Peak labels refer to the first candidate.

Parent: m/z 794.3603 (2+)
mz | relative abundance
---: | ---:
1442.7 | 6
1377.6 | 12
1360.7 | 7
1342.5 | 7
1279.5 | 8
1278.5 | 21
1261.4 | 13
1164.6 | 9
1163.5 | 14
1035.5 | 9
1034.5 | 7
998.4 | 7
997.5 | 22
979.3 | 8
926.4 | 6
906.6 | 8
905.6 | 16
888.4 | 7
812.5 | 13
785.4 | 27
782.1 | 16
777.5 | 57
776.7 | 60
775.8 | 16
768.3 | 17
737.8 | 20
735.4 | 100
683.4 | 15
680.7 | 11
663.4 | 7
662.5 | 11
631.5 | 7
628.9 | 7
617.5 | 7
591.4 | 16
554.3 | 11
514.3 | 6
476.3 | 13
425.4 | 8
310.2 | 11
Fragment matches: 476.3 (y4), 591.4 (y5 +D), 662.5 (y6 +A), 776.7 (y7 +N), 905.6 (y8 +E), 1034.5 (y9 +E), 1163.5 (y10 +E), 1278.5 (y11 +D), 1377.6 (y12 +V), 310.2 (b3 +(+26)-LAV), 425.4 (b4 +D), 554.3 (b5 +E), 683.4 (b6 +E), 812.5 (b7 +E), 926.4 (b8 +N), 997.5 (b9 +A), 888.4 (y8-NH3), 1261.4 (y11-NH3), 1360.7 (y12-NH3), 979.3 (b9-H2O), 785.4 (precursor-H2O++), 906.6 (y8 isotope), 998.4 (b9 isotope), 1164.6 (y10 isotope), 1279.5 (y11 isotope)
Sequence: (+26)-LAVDEEENADNNTK 0.85
Mods: an acetaldehyde adduct on the N-terminus | Matched intensity: 55% | Bond coverage: 9 of 13 | Source protein: Transferrin receptor protein 1 (TFRC, P02786) | Position in protein: 40-53 | Organism: Homo sapiens | Neutral mass: 1586.706 Da

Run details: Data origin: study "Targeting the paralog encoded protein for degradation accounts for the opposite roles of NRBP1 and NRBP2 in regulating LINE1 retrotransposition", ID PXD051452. organism=Homo sapiens. Experimental condition: strain: MCF-7; material: cells; extract: immunoprecipitate, in-gel trypsin digest. For digestion, trypsin was used. Fragments were measured at unit resolution, so match them within 0.5 m/z.